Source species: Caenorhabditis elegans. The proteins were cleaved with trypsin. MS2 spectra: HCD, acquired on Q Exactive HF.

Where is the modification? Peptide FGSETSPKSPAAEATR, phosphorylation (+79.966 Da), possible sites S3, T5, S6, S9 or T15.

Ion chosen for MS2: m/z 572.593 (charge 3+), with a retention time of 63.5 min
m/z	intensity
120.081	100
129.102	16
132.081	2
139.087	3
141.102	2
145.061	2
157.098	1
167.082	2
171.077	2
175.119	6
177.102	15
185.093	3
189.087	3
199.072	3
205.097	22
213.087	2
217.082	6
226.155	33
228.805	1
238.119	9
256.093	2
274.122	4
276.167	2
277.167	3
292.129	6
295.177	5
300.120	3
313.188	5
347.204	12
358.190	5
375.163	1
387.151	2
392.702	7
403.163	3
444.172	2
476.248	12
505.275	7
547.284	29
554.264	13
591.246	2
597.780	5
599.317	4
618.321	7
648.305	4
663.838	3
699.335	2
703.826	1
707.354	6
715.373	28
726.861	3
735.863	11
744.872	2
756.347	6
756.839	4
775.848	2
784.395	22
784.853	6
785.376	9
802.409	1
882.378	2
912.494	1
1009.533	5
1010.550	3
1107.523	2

It is S9, and not S6, that fits y10²⁺ at 554.264, y8 at 882.378 and y10 at 1107.523. S9 accounts for y10²⁺ at 554.264, y11²⁺ at 597.780 and y8 at 882.378, which T5 cannot do. A modification at S9 accounts for b3 at 292.129, y10²⁺ at 554.264 and y11²⁺ at 597.780, whereas one at S3 does not. FGSETSPKS[+79.9663]PAAEATR, with S9 as the site.

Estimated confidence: 0.99
Identified fragments: 175.119 y1; 276.167 y2; 347.204 y3; 476.248 y4; 547.284 y5; 618.321 y6; 715.373 y7; 358.190 y7²⁺; 882.378 y8; 1107.523 y10; 554.264 y10²⁺; 597.780 y11²⁺; 648.305 y12²⁺; 756.347 y14²⁺; 784.853 y15²⁺; 205.097 b2; 292.129 b3; 784.395 y8-H3PO4; 392.702 y8-H3PO4²⁺; 912.494 y9-H3PO4; 505.275 y10-H3PO4²⁺; 599.317 y12-H3PO4²⁺; 663.838 y13-H3PO4²⁺; 703.826 y13-H2O²⁺; 707.354 y14-H3PO4²⁺; 735.863 y15-H3PO4²⁺; 775.848 y15-H2O²⁺; 274.122 b3-H2O; 403.163 b4-H2O; 591.246 b6-H2O; 177.102 a2; 145.061 internal GS; 157.098 internal SP-CO; 167.082 internal SP-H2O; 171.077 internal TS-H2O; 185.093 internal SP; 189.087 internal TS; 199.072 internal SE-H2O; 217.082 internal SE; 226.155 internal PK; 295.177 internal SPK-H2O; 313.188 internal SPK; 120.081 imm F